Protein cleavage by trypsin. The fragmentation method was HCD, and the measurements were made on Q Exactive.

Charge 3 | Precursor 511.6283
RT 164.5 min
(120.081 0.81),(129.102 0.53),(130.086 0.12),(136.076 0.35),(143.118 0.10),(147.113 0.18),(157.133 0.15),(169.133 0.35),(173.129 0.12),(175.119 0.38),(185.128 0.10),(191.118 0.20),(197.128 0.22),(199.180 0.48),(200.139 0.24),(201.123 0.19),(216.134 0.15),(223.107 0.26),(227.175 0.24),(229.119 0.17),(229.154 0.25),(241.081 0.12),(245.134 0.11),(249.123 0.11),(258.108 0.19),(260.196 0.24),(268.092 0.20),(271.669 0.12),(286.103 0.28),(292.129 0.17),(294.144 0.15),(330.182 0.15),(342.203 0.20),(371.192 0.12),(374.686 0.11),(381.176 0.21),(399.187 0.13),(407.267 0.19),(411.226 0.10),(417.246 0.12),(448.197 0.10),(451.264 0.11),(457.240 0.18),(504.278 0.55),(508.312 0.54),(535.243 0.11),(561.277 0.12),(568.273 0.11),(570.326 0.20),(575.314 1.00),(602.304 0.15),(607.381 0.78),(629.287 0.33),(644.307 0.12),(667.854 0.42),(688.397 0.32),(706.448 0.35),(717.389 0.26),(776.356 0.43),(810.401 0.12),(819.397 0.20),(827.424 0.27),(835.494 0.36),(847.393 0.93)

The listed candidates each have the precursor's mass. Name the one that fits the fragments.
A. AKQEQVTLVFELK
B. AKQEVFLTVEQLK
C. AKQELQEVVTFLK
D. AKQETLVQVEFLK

The answer is C.

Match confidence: firm, 99%
Ion assignments: immonium F 120.081 | y1-H2O 129.102 | y1-NH3 130.086 | y1 147.113 | b2 200.139 | y2 260.196 | int. QEL 371.192 | y3 407.267 | b4 457.240 | b9-H2O 2+ 504.278 | y4 508.312 | b5 570.326 | y5 607.381 | y6 706.448 | b7-NH3 810.401 | b7 827.424 | y7 835.494